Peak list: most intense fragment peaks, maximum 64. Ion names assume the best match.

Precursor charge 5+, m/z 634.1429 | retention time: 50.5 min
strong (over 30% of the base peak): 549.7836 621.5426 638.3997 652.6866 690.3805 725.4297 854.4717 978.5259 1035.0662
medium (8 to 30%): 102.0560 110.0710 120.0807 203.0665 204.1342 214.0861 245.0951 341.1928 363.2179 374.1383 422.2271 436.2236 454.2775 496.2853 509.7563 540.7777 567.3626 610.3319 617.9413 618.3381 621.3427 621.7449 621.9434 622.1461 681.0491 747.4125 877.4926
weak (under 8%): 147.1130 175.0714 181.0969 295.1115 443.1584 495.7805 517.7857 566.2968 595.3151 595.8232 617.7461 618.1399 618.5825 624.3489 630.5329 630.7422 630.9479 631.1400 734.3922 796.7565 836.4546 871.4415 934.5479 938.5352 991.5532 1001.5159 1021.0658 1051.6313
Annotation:
| m/z | ion |
|---|---|
| 102.06 | E immonium |
| 110.07 | H immonium |
| 120.08 | F immonium |
| 147.11 | y1+ |
| 175.07 | a2+ |
| 203.07 | b2+ |
| 204.13 | y2+ |
| 245.10 | int(PM(+15.99)) |
| 341.19 | y3+ |
| 363.22 | y7++ |
| 374.14 | int(PM(+15.99)E) |
| 436.22 | b7++ |
| 454.28 | y4+ |
| 509.76 | b8++ |
| 517.79 | y10-CH4SO++ |
| 540.78 | y10-H2O++ |
| 549.78 | y10++ |
| 566.30 | b9++ |
| 567.36 | y5+ |
| 621.34 | precursor-CH4SO^5 |
| 621.54 | precursor-CH4SO^5 13C |
| 621.74 | precursor-CH4SO^5 13C2 |
| 621.94 | precursor-CH4SO^5 13C3 |
| 630.74 | precursor-NH3^5 |
| 630.95 | precursor-NH3^5 13C |
| 638.40 | y6+ |
| 652.69 | b17+++ |
| 690.38 | b18+++ |
| 725.43 | y7+ |
| 836.45 | y8-H2O+ |
| 854.47 | y8+ |
| 871.44 | b7+ |
| 978.53 | b17++ |
| 1001.52 | y9+ |
| 1035.07 | b18++ |
Suggested sequence: SDLYRVHFLLERLQGAGLPM(+15.99)ESAILHGK [high]
PTMs: oxidation on M20
Formula: C142H228N40O40S
Calculated monoisotopic mass: 3165.6757 Da
Matched intensity: 77%
Cleavages seen: 15 of 27
Organism: Homo sapiens
Residues whose order the peaks leave open: S1-D2, L3-H7, L10-G17

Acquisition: Organism(s): Homo sapiens. The peptides result from digestion with trypsin. Fragmentation technique: HCD.